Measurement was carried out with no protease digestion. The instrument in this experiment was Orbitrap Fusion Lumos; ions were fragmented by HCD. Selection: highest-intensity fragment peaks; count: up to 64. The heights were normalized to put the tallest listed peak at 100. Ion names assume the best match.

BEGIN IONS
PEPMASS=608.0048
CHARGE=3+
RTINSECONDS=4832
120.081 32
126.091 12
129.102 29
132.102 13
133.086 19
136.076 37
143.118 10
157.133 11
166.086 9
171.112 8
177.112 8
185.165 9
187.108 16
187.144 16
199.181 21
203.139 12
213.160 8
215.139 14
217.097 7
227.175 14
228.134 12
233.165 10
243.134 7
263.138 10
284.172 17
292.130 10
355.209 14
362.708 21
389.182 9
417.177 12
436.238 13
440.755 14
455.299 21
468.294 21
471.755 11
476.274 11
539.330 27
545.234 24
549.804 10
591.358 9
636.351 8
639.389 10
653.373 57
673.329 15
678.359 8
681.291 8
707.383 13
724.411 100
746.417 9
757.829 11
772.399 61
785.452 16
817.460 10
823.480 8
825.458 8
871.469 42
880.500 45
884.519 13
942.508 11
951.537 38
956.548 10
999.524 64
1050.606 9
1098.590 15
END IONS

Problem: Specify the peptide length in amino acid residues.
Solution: The peptide is 18 residues long.

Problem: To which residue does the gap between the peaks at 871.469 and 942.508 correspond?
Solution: The observed gap, 71.039, agrees with the residue mass of alanine (A), 71.037.

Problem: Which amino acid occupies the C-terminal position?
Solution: Lysine, i.e. K.

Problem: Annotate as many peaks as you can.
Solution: 129.102 = y1-H2O, 136.076 = imm Y, 143.118 = int VA-CO, 171.112 = int VA, 228.134 = int VAG, 284.172 = y2, 292.130 = int YQ, 355.209 = y3, 362.708 = y7 2+, 389.182 = a4, 417.177 = b4, 436.238 = b8 2+, 440.755 = y9 2+, 455.299 = int QKVV, 468.294 = y4, 471.755 = b9 2+, 476.274 = y10 2+, 539.330 = y5, 545.234 = b5, 549.804 = b11 2+, 636.351 = y6-NH3, 639.389 = y13 2+, 653.373 = y6, 673.329 = b6, 707.383 = y7-NH3, 724.411 = y7, 772.399 = b7, 823.480 = y8, 871.469 = b8, 880.500 = y9, 942.508 = b9, 951.537 = y10, 999.524 = b10, 1050.606 = y11, 1098.590 = b11

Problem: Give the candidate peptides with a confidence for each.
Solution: {"(-17.03)-QAAYQKVVAGVANALAHK": "99%"}

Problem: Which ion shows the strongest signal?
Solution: The peak at m/z 724.411 is y7: the last 7 residues (ANALAHK), charge 1+.

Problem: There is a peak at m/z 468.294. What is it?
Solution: m/z 468.294 = y4; the last 4 residues (LAHK), charge 1+.